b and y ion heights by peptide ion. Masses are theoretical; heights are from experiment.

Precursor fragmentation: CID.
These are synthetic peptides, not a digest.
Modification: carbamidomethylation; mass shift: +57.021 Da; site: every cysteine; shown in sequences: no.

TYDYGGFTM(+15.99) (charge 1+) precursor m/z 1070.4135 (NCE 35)
804.32   100 (b(7))
905.37   87 (b(8))
691.28   67 (y(6))
806.30   57 (y(7))
528.21   40 (y(5))
414.17   14 (y(3))
471.19   14 (y(4))
657.25   9 (b(6))
380.15   5 (b(3))
600.23   4 (b(5))
969.37   3 (y(8))
543.21   3 (b(4))

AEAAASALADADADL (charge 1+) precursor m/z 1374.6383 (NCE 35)
1243.54   100 (b(14))
1057.48   55 (b(12))
1128.52   46 (b(13))
942.45   37 (b(11))
871.42   36 (b(10))
685.35   28 (b(8))
756.39   24 (b(9))
803.38   12 (y(8))
961.45   8 (y(10))
874.42   6 (y(9))
572.27   6 (b(7))
1032.48   5 (y(11))
1174.56   5 (y(13))
1103.52   4 (y(12))
690.29   4 (y(7))
414.20   2 (b(5))
501.23   1 (b(6))
504.23   1 (y(5))
433.19   1 (y(4))

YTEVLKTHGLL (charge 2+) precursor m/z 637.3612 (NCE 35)
571.81   100 (b(10)^2)
781.49   73 (y(7))
668.41   50 (y(6))
606.31   41 (b(5))
505.31   40 (y(9)^2)
880.56   30 (y(8))
515.27   26 (b(9)^2)
555.83   23 (y(10)^2)
1009.60   23 (y(9))
394.16   22 (b(3))
493.23   21 (b(4))
540.31   19 (y(5))
265.12   19 (b(2))
972.51   17 (b(8))
439.27   10 (y(4))
1029.54   9 (b(9))
391.25   6 (y(7)^2)
486.76   5 (b(8)^2)
245.19   5 (y(2))
835.46   4 (b(7))
440.78   4 (y(8)^2)
302.21   3 (y(3))
1110.65   3 (y(10))
734.41   2 (b(6))
418.23   2 (b(7)^2)
1142.62   1 (b(10))

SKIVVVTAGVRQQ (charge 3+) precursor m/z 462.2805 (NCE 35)
587.33   100 (y(5))
399.76   67 (b(8)^2)
428.27   44 (b(9)^2)
428.29   44 (b(4))
619.88   43 (b(12)^2)
431.24   30 (y(3))
530.30   29 (y(4))
555.85   28 (b(11)^2)
329.69   25 (y(6)^2)
380.21   24 (y(7)^2)
626.42   21 (b(6))
364.24   16 (b(7)^2)
727.47   12 (b(7))
658.36   12 (y(6))
429.74   12 (y(8)^2)
527.36   11 (b(5))
294.17   10 (y(5)^2)
147.08   9 (y(1))
855.53   7 (b(9))
265.66   7 (y(4)^2)
477.80   6 (b(10)^2)
313.72   6 (b(6)^2)
759.41   6 (y(7))
798.51   5 (b(8))
275.14   4 (y(2))
216.12   4 (y(3)^2)
216.13   4 (b(2))
479.28   3 (y(9)^2)
649.40   3 (y(12)^2)
585.35   2 (y(11)^2)
264.18   1 (b(5)^2)
858.48   1 (y(8))
1110.70   1 (b(11))
954.60   1 (b(10))
165.11   1 (b(3)^2)

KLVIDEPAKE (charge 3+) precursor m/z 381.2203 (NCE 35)
444.25   100 (y(4))
222.63   77 (y(4)^2)
349.71   58 (b(6)^2)
341.25   31 (b(3))
698.41   30 (b(6))
454.34   26 (b(4))
569.37   24 (b(5))
347.19   13 (y(3))
285.19   9 (b(5)^2)
148.06   9 (y(1))
344.66   8 (y(6)^2)
573.29   6 (y(5))
497.80   5 (b(9)^2)
287.15   5 (y(5)^2)
242.19   4 (b(2))
507.28   4 (y(9)^2)
276.16   3 (y(2))
450.74   3 (y(8)^2)
398.23   2 (b(7)^2)
401.20   2 (y(7)^2)
688.31   2 (y(6))
227.67   2 (b(4)^2)
433.75   1 (b(8)^2)
866.50   1 (b(8))
171.13   1 (b(3)^2)
174.10   1 (y(3)^2)
801.40   1 (y(7))

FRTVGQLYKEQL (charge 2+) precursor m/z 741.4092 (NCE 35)
965.52   100 (b(8))
1093.62   69 (b(9))
611.83   63 (b(10)^2)
802.46   55 (b(7))
675.86   50 (b(11)^2)
1222.66   38 (b(10))
689.37   32 (b(6))
517.30   28 (y(4))
680.36   21 (y(5))
504.29   11 (b(4))
978.53   8 (y(8))
793.45   8 (y(6))
1178.64   7 (y(10))
561.31   7 (b(5))
405.22   5 (b(3))
1077.59   5 (y(9))
547.31   4 (b(9)^2)
260.16   4 (y(2))
389.20   4 (y(3))
304.18   4 (b(2))
921.50   2 (y(7))
461.26   2 (y(7)^2)
483.26   2 (b(8)^2)
539.30   1 (y(9)^2)
397.23   1 (y(6)^2)
401.73   1 (b(7)^2)
345.19   1 (b(6)^2)
489.77   1 (y(8)^2)
1334.74   1 (y(11))
1350.72   1 (b(11))